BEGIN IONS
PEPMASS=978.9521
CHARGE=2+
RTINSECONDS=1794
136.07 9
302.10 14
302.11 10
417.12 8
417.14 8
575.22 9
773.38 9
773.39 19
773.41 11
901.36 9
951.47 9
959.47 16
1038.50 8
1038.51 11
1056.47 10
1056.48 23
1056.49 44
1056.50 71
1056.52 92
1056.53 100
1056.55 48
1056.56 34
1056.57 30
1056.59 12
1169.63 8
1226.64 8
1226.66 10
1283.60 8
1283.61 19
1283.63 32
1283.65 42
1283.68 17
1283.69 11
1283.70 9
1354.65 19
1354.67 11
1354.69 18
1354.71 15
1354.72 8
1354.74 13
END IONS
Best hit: DGEDWAGGLPWGGRSPGGVS (probable, 90%)
Calculated mass: 1955.8762 Da | Explained intensity: 28% | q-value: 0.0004 | From protein: Interleukin-21 receptor (IL21R, Q9HBE5) | Position in protein: 455-474 | Observed mass: 1955.890 Da
Annotation: 302.10 b3; 417.12 b4; 773.39 y9; 901.36 b9; 959.47 y10; 1038.51 y11-H2O; 1056.52 y11; 1169.63 y12; 1226.64 y13; 1283.65 y14; 1354.69 y15

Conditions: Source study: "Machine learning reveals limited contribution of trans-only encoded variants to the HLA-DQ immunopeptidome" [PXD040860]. This one is from Homo sapiens. Recorded for this sample: run type: fraction series; strain: IHW09090; material: HLA-homozygous B lymphoblastoid cells; medium: RPMI with 15% fetal bovine serum and sodium pyruvate; extract: HLA-DQ-bound peptides (SPVL3 antibody affinity eluate); fraction: RP-HPLC fraction 23. These are peptides measured without any protease digest. The instrument was TripleTOF 5600.